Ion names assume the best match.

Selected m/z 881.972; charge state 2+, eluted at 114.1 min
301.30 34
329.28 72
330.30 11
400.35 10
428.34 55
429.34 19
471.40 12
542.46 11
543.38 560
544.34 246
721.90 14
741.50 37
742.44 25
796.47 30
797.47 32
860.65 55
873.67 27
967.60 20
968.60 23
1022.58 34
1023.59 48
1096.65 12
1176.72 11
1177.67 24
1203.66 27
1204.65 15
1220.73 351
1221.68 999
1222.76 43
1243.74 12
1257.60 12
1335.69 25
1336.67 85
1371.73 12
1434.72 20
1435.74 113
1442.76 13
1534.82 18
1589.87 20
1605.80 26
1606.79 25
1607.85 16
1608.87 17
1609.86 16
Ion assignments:
796.47,y6
1022.58,y8
1220.73,y10
1335.69,y11
329.28,b1
428.34,b2
543.38,b3
741.50,b5
967.60,b7
1203.66,y10-NH3
301.30,a1
400.35,a2
429.34,b2 13C
544.34,b3 13C
1204.65,y10-NH3 13C
Proposed peptide: [TMT6plex]-VVDPTPEQFQAFR (confidence 90%)
Molecular formula: C78[13C]4H124N19[15N]O23 | Monoisotopic mass: 1761.9253 Da | Intensity explained: 47% | Bond coverage: 5 of 12 | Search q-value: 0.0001 | Protein match: RAF proto-oncogene serine/threonine-protein kinase (RAF1, P04049) | Protein positions: 379-391 | Observed mass: 1761.929 Da

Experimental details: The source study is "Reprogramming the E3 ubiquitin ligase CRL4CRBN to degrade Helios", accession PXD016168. The origin of the sample is Homo sapiens. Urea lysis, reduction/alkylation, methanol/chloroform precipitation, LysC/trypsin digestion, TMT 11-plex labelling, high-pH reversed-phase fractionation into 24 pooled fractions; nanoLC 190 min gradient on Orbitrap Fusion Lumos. Proteolytic enzyme: trypsin. Fragment spectra were generated by CID and measured on Orbitrap Fusion Lumos. The fragment scans are low resolution (about ±0.5 m/z).